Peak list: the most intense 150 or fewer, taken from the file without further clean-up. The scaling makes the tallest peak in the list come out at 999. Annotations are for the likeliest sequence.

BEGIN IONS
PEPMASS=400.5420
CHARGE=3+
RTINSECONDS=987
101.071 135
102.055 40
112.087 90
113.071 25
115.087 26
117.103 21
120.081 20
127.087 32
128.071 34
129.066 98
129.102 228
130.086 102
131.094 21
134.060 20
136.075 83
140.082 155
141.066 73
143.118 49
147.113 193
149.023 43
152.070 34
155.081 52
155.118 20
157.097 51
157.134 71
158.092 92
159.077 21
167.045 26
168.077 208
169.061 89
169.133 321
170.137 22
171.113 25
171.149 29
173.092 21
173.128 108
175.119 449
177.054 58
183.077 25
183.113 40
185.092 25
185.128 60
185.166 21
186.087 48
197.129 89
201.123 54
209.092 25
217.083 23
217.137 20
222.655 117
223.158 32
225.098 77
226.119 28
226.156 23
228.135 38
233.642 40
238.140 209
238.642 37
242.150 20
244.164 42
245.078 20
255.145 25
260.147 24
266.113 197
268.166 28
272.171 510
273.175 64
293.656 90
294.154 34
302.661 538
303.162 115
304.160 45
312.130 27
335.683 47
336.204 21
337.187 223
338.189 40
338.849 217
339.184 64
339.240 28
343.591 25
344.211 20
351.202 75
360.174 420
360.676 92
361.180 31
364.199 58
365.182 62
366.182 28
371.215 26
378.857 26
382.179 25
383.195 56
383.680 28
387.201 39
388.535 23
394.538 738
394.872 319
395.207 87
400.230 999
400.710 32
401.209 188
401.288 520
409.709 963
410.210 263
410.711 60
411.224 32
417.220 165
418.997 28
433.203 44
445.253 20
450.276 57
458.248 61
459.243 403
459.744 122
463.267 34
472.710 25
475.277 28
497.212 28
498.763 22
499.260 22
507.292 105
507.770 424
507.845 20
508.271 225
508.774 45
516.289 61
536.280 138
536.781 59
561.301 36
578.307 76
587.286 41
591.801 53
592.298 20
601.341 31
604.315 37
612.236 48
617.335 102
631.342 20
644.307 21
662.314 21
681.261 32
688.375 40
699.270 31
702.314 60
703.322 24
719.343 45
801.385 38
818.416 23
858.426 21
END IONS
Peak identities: 175.119: y(1)+, 475.277: y(4)+, 238.140: y(4)++, 604.315: y(5)+, 302.661: y(5)++, 719.343: y(6)+, 360.174: y(6)++, 818.416: y(7)+, 409.709: y(7)++, 459.243: y(8)++, 507.770: y(9)++, 338.849: y(9)+++, 536.280: y(10)++, 186.087: b(2)+, 371.215: y(3)-NH3+, 458.248: y(4)-NH3+, 587.286: y(5)-NH3+, 293.656: y(5)-H2O++, 702.314: y(6)-NH3+, 801.385: y(7)-NH3+, 498.763: y(9)-H2O++, 168.077: b(2)-H2O+, 169.061: b(2)-NH3+, 266.113: b(3)-NH3+, 364.199: b(4)-H2O+, 365.182: b(4)-NH3+, 463.267: b(5)-H2O+, 101.071: a(1)+, 158.092: a(2)+, 255.145: a(3)+, 394.538: precursor-H2O+++, 127.087: internal-GP-CO, 155.081: internal-GP, 169.133: internal-PV-CO, 197.129: internal-PV, 217.083: internal-ES, 245.078: internal-DE, 411.224: internal-PVVD, 102.055: immonium E, 112.087: immonium R-NH3, 170.137: internal-PV-CO 13C, 238.642: y(4)++ 13C, 303.162: y(5)++ 13C, 339.184: y(9)+++ 13C, 360.676: y(6)++ 13C, 361.180: y(6)++ 13C2, 366.182: b(4)-NH3+ 13C, 394.872: precursor-H2O+++ 13C, 395.207: precursor-H2O+++ 13C2, 410.210: y(7)++ 13C, 410.711: y(7)++ 13C2, 459.744: y(8)++ 13C, 499.260: y(9)-H2O++ 13C, 508.271: y(9)++ 13C, 508.774: y(9)++ 13C2, 536.781: y(10)++ 13C, 703.322: y(6)-NH3+ 13C
Assignment: QGPVVDESGRR
Confidence: 0.99
Precursor mass error: -1.1 ppm
Explained intensity: 56%
Bond coverage: 8 of 10
Observed mass: 1198.604 Da

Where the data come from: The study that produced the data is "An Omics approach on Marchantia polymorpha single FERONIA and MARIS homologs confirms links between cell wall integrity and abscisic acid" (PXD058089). Taxonomy: Marchantia polymorpha. Recorded for this sample: run type: fraction series; material: thallus with rhizoids; pooled conditions: Tak-1, Tak-2, Mpfer-1, Mpmri-1; extract: strong cation exchange fractionation; fraction: SCX fraction 7. Protein cleavage by trypsin. The mass spectrometer used was Q Exactive Plus, with HCD as the fragmentation method.